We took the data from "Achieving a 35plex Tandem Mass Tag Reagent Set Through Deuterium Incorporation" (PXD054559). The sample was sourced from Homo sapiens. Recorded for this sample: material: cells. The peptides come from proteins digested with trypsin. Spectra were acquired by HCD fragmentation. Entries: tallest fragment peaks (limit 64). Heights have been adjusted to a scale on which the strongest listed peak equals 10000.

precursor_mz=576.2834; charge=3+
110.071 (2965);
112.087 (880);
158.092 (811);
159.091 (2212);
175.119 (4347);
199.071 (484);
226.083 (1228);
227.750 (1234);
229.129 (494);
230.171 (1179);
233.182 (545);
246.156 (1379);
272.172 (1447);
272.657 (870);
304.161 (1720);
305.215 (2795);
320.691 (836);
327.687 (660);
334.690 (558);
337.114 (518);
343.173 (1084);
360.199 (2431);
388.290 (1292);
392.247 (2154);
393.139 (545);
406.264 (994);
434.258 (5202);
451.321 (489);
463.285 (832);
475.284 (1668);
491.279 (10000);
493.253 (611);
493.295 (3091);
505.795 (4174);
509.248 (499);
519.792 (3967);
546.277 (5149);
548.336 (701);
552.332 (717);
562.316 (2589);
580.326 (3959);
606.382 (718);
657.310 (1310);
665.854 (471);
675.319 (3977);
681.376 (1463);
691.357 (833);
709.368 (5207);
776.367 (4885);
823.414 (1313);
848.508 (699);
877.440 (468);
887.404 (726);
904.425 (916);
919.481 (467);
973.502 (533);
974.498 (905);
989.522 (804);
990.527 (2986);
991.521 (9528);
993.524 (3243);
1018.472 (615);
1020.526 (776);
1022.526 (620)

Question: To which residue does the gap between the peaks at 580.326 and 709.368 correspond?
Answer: That is a gap of 129.042, so it matches glutamate (E) (residue mass 129.043).

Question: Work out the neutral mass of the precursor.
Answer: Multiplying (m/z − 1.00728) by 3 gives a neutral mass of 1725.828 Da.

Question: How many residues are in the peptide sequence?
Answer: Its length is 12 residues.

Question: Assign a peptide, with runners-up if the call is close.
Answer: [TMTpro]-STSENQTEWNAR - confident, 99%

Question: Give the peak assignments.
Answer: b4 (709.368) | y4 (546.277) | y6 (776.367) | y1 (175.119) | y5 (675.319) | b3 (580.326) | b2 (493.295) | cleaved tag (305.215) | b3-18 (562.316) | y3 (360.199) | imm. W (159.091) | b1 (392.247) | b2-18 (475.284) | a4 (681.376) | y2 (246.156) | b5 (823.414) | y5-18 (657.310) | y3-17 (343.173) | y7 (904.425) | imm. R-17 (112.087) | b4-18 (691.357) | y1-17 (158.092) | y7-17 (887.404) | a3 (552.332) | y8 (1018.472) | y2-17 (229.129)

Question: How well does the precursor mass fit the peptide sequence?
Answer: The deviation from the calculated m/z of 576.2820 is +2.4 ppm.

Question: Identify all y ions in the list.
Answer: y1, y2, y3, y4, y5, y6, y7 and y8.

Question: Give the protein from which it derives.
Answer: Centrosomal P4.1-associated protein (CPAP, Q9HC77), residues 681 to 692.

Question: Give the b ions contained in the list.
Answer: b1, b2, b3, b4 and b5.